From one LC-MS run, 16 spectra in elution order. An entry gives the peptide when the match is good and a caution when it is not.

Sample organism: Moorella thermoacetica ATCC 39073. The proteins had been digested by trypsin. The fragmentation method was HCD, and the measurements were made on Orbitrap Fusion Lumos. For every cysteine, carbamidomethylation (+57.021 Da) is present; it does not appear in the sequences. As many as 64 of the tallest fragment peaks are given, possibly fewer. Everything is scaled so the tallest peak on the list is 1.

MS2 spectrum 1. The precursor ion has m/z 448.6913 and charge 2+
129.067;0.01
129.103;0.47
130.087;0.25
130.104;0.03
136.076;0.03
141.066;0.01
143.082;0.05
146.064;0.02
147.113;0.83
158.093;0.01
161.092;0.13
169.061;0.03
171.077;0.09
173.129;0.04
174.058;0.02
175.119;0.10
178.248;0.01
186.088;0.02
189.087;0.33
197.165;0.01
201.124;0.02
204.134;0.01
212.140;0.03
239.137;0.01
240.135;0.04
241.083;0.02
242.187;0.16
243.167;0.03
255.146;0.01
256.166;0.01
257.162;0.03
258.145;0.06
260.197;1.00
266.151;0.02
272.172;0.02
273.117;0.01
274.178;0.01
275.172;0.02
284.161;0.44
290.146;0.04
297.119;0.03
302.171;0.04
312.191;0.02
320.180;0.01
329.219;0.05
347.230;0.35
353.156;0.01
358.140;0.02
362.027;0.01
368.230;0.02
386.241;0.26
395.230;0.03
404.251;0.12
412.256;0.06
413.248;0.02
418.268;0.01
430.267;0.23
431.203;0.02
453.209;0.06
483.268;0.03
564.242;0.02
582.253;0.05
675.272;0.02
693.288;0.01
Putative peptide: EGQEYDR
Confidence: 90%
Alternative assignments: nothing close
Bonds covered: 4 of 6
Explained peaks: y1 (175.12), y3 (453.21), y4 (582.25), y2 (290.15), immonium Y (136.08), b3-H2O (297.12), b2-H2O (169.06), y4-H2O (564.24), y1-NH3 (158.09), y5-NH3 (693.29), y2-NH3 (273.12)

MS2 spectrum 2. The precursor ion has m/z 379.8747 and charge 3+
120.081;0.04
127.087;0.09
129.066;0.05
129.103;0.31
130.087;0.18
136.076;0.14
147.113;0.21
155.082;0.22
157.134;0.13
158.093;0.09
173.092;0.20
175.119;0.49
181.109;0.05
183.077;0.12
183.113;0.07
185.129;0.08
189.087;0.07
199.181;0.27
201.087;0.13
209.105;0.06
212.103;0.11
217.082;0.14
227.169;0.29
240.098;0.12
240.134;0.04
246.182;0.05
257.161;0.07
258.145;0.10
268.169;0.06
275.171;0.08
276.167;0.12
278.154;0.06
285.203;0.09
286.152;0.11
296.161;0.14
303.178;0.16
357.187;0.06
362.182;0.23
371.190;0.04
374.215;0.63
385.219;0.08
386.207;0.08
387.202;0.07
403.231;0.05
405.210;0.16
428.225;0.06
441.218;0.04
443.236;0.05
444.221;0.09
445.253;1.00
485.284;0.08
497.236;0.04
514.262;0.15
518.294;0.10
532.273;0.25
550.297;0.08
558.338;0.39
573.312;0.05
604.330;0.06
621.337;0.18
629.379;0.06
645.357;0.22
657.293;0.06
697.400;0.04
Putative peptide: RKPVSEYMK
Confidence: 90%
Alternative assignments: nothing close
Bonds covered: 5 of 8
Explained peaks: y1-H2O (129.10), y1 (147.11), y1-NH3 (130.09), immonium Y (136.08), b5-NH3^2 (276.17), b2 (285.20), y5 (657.29), y2 (278.15), b6 (697.40), y3 (441.22)

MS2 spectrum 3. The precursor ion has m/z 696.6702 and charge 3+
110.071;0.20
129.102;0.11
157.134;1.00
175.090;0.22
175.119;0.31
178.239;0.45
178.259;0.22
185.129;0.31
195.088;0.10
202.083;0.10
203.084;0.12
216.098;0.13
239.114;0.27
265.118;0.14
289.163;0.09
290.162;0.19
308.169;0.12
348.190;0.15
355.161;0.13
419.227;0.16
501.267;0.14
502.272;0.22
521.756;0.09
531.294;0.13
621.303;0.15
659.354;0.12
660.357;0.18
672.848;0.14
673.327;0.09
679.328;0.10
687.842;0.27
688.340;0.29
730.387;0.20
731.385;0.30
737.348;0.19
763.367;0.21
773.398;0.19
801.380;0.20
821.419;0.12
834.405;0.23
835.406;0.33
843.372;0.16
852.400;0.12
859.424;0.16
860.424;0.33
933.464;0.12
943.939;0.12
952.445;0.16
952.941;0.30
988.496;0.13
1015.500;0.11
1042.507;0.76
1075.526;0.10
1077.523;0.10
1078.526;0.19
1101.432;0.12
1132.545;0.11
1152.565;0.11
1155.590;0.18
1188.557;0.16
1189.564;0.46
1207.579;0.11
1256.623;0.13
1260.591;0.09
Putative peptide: AISNTGAYASHGHSIAMAGGSK
Confidence: 90%
Alternative assignments: nothing close
Bonds covered: 9 of 21
Explained peaks: a2 (157.13), b17^2 (835.41), b2 (185.13), y20^2 iso1 (952.94), y17^2 (801.38), immonium H (110.07), y15^2 (737.35), y5 (419.23), y20^2 (952.45), y4 (348.19), y7 (621.30), y9 (821.42), y20-NH3^2 (943.94), y1-H2O (129.10), y12 (1152.57), y11 (1015.50), internal GGS (202.08)

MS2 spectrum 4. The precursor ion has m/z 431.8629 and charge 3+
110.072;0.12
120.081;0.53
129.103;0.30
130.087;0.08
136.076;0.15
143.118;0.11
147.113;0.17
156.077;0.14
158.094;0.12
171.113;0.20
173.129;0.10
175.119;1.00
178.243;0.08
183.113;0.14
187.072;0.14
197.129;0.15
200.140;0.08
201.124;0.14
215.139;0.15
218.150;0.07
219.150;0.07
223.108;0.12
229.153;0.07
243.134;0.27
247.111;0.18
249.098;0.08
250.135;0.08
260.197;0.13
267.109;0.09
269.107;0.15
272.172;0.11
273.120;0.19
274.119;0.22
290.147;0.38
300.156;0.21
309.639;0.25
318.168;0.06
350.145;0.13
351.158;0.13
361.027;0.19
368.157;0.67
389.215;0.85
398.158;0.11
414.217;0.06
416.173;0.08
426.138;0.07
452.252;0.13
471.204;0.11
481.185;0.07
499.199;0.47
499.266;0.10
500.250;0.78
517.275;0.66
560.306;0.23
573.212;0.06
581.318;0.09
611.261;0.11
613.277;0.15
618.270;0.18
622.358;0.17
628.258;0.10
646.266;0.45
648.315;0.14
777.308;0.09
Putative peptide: TEHMFMQVDR
Confidence: 99%
Alternative assignments: nothing close
Bonds covered: 7 of 9
Explained peaks: y1 (175.12), y3 (389.22), y4-NH3 (500.25), b3 (368.16), y4 (517.28), immonium F (120.08), b4 (499.20), b5 (646.27), y2 (290.15), y2-NH3 (273.12), a5 (618.27), internal HM (269.11), y5 (648.32), b3-H2O (350.15), y1-NH3 (158.09), immonium H (110.07), a4 (471.20), y4-H2O (499.27), b5-H2O (628.26), b6 (777.31), internal EH (267.11), y4-H2O^2 (250.14), internal EH-H2O (249.10), internal HMF (416.17), b4-H2O (481.19)

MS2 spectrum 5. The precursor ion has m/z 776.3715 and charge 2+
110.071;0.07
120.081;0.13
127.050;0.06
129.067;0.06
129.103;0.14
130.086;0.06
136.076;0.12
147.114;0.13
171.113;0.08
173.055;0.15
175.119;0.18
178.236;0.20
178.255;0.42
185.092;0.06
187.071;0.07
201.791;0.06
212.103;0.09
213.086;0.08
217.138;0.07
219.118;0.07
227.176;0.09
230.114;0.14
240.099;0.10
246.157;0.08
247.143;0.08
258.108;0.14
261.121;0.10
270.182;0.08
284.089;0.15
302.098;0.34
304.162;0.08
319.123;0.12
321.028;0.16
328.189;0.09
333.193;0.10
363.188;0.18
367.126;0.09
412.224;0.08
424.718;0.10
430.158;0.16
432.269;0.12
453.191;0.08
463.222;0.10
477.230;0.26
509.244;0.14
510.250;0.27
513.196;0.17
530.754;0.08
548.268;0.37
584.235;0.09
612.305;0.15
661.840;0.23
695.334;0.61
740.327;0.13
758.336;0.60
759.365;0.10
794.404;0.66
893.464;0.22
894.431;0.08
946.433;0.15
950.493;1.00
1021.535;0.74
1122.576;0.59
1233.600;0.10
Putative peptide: DGEQTAGVVFANSEK
Confidence: 99%
Alternative assignments: nothing close
Bonds covered: 12 of 14
Explained peaks: y9 (950.49), y10 (1021.54), y7 (794.40), y6 (695.33), b8 (758.34), y11 (1122.58), y5 (548.27), b3 (302.10), y4 (477.23), y8 (893.46), y3 (363.19), b5-H2O (513.20), b4 (430.16), b2 (173.06), b3-H2O (284.09), internal EQ (258.11), y1-H2O (129.10), internal QT (230.11), immonium F (120.08), b8-H2O (740.33), y1 (147.11), internal EQ-H2O (240.10), y12-NH3 (1233.60), internal QT-H2O (212.10), b6-H2O (584.24), internal VF (247.14), internal GE (187.07), y1-NH3 (130.09), internal AG (129.07)

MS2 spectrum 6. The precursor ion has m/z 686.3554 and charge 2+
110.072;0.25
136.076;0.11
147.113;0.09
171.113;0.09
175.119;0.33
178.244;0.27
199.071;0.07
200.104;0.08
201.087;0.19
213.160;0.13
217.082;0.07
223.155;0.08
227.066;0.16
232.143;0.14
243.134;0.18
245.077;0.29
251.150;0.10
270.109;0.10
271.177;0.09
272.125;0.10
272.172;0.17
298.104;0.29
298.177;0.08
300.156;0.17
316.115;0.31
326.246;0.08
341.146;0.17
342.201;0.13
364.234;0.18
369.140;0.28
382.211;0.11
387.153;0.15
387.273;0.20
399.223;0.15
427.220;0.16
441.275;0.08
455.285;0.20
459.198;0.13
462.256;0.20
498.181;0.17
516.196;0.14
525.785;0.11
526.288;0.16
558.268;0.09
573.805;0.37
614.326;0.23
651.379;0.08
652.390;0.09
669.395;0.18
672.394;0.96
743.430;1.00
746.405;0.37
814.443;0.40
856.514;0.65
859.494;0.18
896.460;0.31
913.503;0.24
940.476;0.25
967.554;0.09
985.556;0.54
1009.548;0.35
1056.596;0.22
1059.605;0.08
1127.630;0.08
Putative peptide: EDAAEIAPLSEVK
Confidence: 99%
Alternative assignments: nothing close
Bonds covered: 8 of 12
Explained peaks: y7 (743.43), y6 (672.39), y8 (856.51), y9 (985.56), b3 (316.12), b2 (245.08), b3-H2O (298.10), b4-H2O (369.14), y10 (1056.60), y4 (462.26), internal AE (201.09), internal EI (243.13), b5-H2O (498.18), internal PLSE (427.22), internal PLSEV (526.29), b2-H2O (227.07), b4 (387.15), b5 (516.20), internal AAE (272.13), y1 (147.11), y9-H2O (967.55), internal PLS (298.18), y11 (1127.63), a2 (217.08)
Probable second peptide in the scan: AGALSIIPTTTGAAK [z=2] - b3 (200.10), y8 (746.41), y9 (859.49), y11 (1059.61)

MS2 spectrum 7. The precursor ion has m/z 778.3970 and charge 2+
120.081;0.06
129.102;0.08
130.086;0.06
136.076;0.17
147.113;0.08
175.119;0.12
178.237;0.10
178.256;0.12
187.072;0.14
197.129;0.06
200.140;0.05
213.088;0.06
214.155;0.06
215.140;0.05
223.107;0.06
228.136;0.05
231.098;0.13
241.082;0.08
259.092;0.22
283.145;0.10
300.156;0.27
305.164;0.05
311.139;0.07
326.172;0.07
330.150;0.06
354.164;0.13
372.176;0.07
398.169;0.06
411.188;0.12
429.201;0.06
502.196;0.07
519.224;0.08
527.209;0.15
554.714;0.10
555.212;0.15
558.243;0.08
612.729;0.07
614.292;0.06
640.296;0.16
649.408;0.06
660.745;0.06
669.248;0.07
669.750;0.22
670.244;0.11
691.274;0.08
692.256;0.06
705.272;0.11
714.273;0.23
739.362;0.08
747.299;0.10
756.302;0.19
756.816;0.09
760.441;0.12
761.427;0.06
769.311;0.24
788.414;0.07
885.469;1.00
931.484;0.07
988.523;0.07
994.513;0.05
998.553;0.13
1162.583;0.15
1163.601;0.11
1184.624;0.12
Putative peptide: EELGEIPGNEEIVK
Confidence: 50%
Alternative assignments: EELGELPGNEEIVK (50%)
Explained peaks, assuming the first: y8 (885.47), internal ELG (300.16), b2 (259.09), internal PGNEEI (640.30), internal PGNEE (527.21), y9 (998.55), b3-H2O (354.16), a2 (231.10), b4-H2O (411.19), y11 (1184.62), y1-H2O (129.10), y1 (147.11), b5 (558.24), b2-H2O (241.08), y7 (788.41), b3 (372.18), b4 (429.20), internal PGNE (398.17), y1-NH3 (130.09)

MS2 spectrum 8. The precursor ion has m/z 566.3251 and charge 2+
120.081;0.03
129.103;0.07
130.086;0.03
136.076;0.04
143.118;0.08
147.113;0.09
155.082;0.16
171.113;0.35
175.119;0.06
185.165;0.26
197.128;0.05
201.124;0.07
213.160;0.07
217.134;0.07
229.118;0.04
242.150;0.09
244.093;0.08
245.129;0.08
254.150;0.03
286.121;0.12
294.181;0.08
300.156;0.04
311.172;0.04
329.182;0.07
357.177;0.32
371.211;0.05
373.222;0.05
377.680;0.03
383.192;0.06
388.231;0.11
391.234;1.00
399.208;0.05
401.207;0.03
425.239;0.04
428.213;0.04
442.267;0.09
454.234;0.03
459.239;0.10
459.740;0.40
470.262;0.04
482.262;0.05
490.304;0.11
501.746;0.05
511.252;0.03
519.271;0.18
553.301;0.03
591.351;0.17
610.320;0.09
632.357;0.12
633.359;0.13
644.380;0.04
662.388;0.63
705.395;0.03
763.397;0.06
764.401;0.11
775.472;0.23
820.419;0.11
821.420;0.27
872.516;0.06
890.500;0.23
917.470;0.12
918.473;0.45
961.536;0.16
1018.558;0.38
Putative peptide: LGADIATVPFK
Confidence: 99%
Alternative assignments: nothing close
Bonds covered: 10 of 10
Explained peaks: y3 (391.23), y6 (662.39), y10 (1018.56), b2 (171.11), b4 (357.18), y8 (890.50), y7 (775.47), y5 (591.35), y9 (961.54), y4 (490.30), a5 (442.27), y1 (147.11), b3 (242.15), y2 (294.18), internal PF (245.13), internal GAD (244.09), a2 (143.12), internal PF-CO (217.13), a4 (329.18), y1-H2O (129.10), internal TV (201.12), internal VP (197.13), y3-H2O (373.22), y6-H2O (644.38), internal ADI (300.16), internal DI (229.12), b5 (470.26), y1-NH3 (130.09), internal DIAT (401.21), immonium F (120.08)

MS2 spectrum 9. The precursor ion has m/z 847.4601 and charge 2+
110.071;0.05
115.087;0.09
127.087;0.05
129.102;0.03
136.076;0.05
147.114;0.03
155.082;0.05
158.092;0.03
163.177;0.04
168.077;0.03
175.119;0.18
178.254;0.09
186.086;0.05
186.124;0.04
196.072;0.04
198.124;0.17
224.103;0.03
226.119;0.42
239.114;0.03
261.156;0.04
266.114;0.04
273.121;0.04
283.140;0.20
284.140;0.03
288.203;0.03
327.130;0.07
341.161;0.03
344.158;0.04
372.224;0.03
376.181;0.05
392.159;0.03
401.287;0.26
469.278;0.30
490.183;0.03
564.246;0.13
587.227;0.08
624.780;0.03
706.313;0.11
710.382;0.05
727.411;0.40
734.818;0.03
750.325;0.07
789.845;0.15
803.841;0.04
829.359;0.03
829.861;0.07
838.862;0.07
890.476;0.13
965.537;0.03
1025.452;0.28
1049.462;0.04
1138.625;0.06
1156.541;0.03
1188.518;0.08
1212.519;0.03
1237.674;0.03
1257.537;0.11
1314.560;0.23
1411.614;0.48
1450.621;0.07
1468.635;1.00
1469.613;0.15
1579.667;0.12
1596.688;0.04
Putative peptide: ISNAAVAEALDGLPPQK
Confidence: 90%
Alternative assignments: nothing close
Bonds covered: 5 of 16
Explained peaks: y4 (469.28), y11 (1138.63), y3 (372.22), y1-H2O (129.10), y12 (1237.67), y1 (147.11)

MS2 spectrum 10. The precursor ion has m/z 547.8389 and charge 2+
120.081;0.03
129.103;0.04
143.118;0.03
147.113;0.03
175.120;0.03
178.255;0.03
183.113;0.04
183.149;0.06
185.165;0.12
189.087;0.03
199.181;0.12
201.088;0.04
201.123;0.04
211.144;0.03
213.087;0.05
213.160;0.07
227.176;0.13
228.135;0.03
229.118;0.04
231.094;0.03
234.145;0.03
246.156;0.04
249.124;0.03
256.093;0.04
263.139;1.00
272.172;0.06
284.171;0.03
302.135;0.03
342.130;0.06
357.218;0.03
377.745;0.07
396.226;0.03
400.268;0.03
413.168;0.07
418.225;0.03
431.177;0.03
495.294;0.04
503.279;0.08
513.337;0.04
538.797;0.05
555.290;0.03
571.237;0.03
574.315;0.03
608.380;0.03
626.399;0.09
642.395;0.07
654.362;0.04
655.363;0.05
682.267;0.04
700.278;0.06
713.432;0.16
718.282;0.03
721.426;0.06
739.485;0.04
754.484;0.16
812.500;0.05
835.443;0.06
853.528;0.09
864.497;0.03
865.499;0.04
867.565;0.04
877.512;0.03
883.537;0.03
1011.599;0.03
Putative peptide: GAINLLQLPR
Confidence: 90%
Alternative assignments: nothing close
Bonds covered: 5 of 9
Explained peaks: y5 (626.40), y7 (853.53), y2 (272.17), y6 (739.49), y1 (175.12)
Probable second peptide in the scan: LDPAGRPDLAGLGAAVAEIKPR [z=4] - b2 (229.12), y3 (400.27), y5 (642.40), y6 (713.43), y7 (812.50), y8 (883.54), y10 (1011.60)

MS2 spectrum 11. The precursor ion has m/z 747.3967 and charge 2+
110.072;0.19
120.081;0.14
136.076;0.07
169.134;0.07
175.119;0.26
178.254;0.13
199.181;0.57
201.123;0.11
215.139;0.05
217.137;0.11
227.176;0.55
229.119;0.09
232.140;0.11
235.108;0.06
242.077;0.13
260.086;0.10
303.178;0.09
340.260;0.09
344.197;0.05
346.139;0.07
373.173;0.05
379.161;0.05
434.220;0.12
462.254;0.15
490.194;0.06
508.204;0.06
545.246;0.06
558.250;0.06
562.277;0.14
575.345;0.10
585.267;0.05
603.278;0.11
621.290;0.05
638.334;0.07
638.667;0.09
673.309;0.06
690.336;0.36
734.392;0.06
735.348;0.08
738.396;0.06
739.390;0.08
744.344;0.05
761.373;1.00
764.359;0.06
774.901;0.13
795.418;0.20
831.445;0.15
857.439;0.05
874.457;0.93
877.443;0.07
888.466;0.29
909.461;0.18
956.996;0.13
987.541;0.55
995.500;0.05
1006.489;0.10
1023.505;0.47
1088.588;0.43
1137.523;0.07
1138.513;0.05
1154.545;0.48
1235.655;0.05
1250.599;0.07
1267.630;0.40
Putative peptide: IIIMNNGYLGMVR
Confidence: 90%
Alternative assignments: nothing close
Bonds covered: 8 of 12
Explained peaks: a2 (199.18), b2 (227.18), y10 (1154.55), y9 (1023.51), y11 (1267.63), y1 (175.12), y7 (795.42), y8 (909.46), y4 (462.25), b3 (340.26), y10-NH3 (1137.52), immonium Y (136.08), y11-NH3 (1250.60), y6 (738.40)
Probable second peptide in the scan: GSDFTLLAQQMAGR [z=2] - y2 (232.14), b3 (260.09), y3 (303.18), y4 (434.22), b5 (508.20), y5 (562.28), b6 (621.29), y6 (690.34), y7 (761.37), y8 (874.46), y9 (987.54), y10 (1088.59), y11 (1235.66)

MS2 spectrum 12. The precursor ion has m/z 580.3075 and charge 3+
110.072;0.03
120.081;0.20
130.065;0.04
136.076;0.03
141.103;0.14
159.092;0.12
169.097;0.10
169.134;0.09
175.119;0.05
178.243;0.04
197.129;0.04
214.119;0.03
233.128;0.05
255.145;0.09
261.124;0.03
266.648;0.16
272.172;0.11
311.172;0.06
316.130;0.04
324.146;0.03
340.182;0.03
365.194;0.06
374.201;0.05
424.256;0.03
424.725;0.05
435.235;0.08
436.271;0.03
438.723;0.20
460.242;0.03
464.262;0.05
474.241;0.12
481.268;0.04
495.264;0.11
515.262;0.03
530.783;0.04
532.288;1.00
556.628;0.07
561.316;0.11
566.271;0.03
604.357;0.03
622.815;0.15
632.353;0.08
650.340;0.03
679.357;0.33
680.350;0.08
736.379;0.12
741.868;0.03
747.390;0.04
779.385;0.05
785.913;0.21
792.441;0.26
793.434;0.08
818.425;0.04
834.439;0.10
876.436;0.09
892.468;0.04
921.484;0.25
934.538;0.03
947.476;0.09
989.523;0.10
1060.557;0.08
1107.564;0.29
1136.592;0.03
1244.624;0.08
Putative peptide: APVNLHWELFPYPR
Confidence: 99%
Alternative assignments: nothing close
Bonds covered: 12 of 13
Explained peaks: y4 (532.29), y5 (679.36), y8 (1107.56), y6 (792.44), y7 (921.48), y12^2 (785.91), immonium F (120.08), y4^2 (266.65), y9^2 (622.82), a2 (141.10), immonium W (159.09), b8^2 (474.24), y11^2 (736.38), y2 (272.17), internal PVNLH (561.32), b2 (169.10), y13^2 (834.44), y2-NH3 (255.15), internal PV-CO (169.13), b8 (947.48), y3 (435.24), y9 (1244.62), b6 (632.35), b9 (1060.56), y13^3 (556.63), internal PVN (311.17), internal NLH (365.19), internal PY-CO (233.13), internal VNLH (464.26), y1 (175.12), internal PVNLHW (747.39), internal PV (197.13), b9^2 (530.78), internal WE (316.13), b7 (818.43), y5^2 (340.18), internal PVNL (424.26), internal LHWE (566.27), internal HW (324.15), immonium Y (136.08), immonium H (110.07), internal PY (261.12), a6 (604.36), y4-NH3 (515.26), internal VN (214.12)

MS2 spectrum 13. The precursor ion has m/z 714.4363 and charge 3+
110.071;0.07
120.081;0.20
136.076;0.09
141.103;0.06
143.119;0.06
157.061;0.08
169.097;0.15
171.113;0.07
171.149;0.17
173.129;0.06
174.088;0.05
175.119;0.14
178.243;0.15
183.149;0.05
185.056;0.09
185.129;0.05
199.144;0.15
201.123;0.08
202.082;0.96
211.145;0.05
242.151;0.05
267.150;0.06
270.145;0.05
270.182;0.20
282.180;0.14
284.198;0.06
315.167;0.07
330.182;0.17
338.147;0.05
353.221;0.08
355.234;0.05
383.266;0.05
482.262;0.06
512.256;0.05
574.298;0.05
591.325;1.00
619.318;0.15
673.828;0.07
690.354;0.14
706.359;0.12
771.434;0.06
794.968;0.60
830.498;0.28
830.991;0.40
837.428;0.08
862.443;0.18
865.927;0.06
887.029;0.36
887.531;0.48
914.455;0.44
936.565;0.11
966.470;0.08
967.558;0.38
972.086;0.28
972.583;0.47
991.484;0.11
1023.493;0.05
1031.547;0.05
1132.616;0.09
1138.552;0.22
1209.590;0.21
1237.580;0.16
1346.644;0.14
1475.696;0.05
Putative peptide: VVAVLAPLAAAVIVTRPNNPR
Confidence: 90%
Alternative assignments: nothing close
Bonds covered: 5 of 20
Explained peaks: y15^2 (794.97), y17^2 iso1 (887.53), y19^2 iso1 (972.58), y17^2 (887.03), y19^2 (972.09), b3 (270.18), a2 (171.15), b2 (199.14), y1 (175.12), internal LAP (282.18), y18^2 (936.57), internal APLA (353.22), y7-NH3 (837.43), internal AVL (284.20), internal VAVL (383.27), internal AVLA (355.23), internal AAV (242.15)
Probable second peptide in the scan: SNIPALAEHAFEGVDPTFAR [z=3] - b2 (202.08), b3 (315.17), y5 (591.33), y8 (862.44), y9 (991.48), y10 (1138.55), y11 (1209.59), y12 (1346.64), y13 (1475.70)

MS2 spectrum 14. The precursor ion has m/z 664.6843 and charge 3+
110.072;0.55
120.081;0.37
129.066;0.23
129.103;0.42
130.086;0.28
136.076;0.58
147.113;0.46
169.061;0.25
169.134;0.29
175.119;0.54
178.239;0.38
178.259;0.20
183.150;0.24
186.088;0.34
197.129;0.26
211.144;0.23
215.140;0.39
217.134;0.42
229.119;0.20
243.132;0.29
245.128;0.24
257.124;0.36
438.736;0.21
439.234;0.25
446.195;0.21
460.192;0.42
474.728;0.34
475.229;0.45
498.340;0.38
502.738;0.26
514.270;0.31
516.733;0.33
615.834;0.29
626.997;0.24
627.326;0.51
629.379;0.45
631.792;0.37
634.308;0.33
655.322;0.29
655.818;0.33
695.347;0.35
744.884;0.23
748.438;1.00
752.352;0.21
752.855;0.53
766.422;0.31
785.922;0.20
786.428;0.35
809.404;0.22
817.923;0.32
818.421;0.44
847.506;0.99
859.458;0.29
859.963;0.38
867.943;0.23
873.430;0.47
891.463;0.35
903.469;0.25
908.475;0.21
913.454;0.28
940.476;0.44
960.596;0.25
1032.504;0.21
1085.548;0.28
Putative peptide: IPFFM(+15.99)GGEHLVSYPLIR
Confidence: 90%
Alternative assignments: nothing close
Bonds covered: 8 of 16
Explained peaks: y6 (748.44), y7 (847.51), immonium Y (136.08), immonium H (110.07), y1 (175.12), y16^3 iso1 (627.33), y14^2 iso1 (818.42), y4 (498.34), y15-CH4SO^2 iso1 (859.96), immonium F (120.08), y14-CH4SO^2 iso1 (786.43), y15^2 (891.46), b9^2 (516.73), b5-H2O (634.31), y14^2 (817.92), y15-CH4SO^2 (859.46), y8 (960.60), a2 (183.15), y16^3 (627.00), b2 (211.14), y14-NH3^2 (809.40), y14-CH4SO^2 (785.92)

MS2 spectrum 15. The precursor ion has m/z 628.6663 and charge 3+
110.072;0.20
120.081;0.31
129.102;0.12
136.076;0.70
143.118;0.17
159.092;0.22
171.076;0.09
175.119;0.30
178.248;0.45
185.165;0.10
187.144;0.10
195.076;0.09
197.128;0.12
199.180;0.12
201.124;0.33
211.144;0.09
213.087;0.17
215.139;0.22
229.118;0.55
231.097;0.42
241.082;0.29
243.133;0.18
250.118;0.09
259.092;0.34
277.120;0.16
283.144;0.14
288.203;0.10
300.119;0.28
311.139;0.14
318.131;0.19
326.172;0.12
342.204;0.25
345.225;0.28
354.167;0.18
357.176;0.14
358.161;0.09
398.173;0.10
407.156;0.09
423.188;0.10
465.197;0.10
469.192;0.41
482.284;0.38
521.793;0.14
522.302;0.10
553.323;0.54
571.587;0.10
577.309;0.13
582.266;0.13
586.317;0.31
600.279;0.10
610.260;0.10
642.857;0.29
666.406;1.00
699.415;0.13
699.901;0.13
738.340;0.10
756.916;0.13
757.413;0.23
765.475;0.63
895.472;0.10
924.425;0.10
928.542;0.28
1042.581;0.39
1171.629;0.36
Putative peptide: EEIDLLENYVLAHGIR
Confidence: 99%
Alternative assignments: nothing close
Bonds covered: 13 of 15
Explained peaks: y6 (666.41), immonium Y (136.08), y7 (765.48), internal ID (229.12), y5 (553.32), a2 (231.10), b4-H2O (469.19), y9 (1042.58), y4 (482.28), y10 (1171.63), b2 (259.09), internal ID-CO (201.12), y10^2 (586.32), y1 (175.12), y11^2 (642.86), b2-H2O (241.08), y3 (345.23), y8 (928.54), internal IDL (342.20), y13^2 iso1 (757.41), internal EI-CO (215.14), immonium H (110.07), internal EI (243.13), b3-H2O (354.17), internal LEN (357.18), y9^2 (521.79), y13^2 (756.92), y10-H2O^2 (577.31), y2 (288.20), internal ENY (407.16), internal EID (358.16)

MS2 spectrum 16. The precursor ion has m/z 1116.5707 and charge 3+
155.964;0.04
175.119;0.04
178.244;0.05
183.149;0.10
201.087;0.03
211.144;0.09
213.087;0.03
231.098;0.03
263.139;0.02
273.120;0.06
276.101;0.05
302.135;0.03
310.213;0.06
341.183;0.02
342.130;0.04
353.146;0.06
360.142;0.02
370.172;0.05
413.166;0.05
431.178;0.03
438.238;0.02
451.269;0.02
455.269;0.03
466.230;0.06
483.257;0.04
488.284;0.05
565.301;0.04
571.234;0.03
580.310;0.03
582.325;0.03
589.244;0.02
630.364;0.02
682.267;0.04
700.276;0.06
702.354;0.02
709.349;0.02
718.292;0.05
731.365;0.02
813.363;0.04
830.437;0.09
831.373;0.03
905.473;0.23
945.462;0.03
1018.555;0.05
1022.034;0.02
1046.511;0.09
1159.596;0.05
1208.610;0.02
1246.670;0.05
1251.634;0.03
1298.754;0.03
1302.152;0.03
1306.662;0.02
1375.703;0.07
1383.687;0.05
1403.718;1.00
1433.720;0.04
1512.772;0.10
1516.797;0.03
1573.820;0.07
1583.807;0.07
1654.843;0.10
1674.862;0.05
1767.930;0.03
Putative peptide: TGNPIVYTSADSVFQIAAHEEVIPVEELYR
Confidence: 99%
Alternative assignments: nothing close
Bonds covered: 19 of 29
Explained peaks: y7 (905.47), y12 (1512.77), y14 (1654.84), y11 (1375.70), y13 (1583.81), b5-NH3 (466.23), b4-NH3 (353.15), b3 (273.12), internal PIV (310.21), y24^2 (1383.69), y8 (1018.56), y10 (1246.67), b4 (370.17), y1 (175.12), b5 (483.26), b6-NH3 (565.30), b6 (582.33), y23^2 (1302.15), y4 (580.31), y15 (1767.93), y22^2 (1251.63), internal DSV (302.14), y17^2 (1022.03), y3 (451.27), y5 (709.35)
Probable second peptide in the scan: ETEAETGIPFITDVQDELAR [z=2] - b2 (231.10), b3 (360.14), b4 (431.18), y4 (488.28), b7 (718.29), y6 (731.37), y7 (830.44), b8 (831.37), y8 (945.46), y9 (1046.51), y10 (1159.60), y11 (1306.66), y12 (1403.72), y13 (1516.80), y14 (1573.82), y15 (1674.86)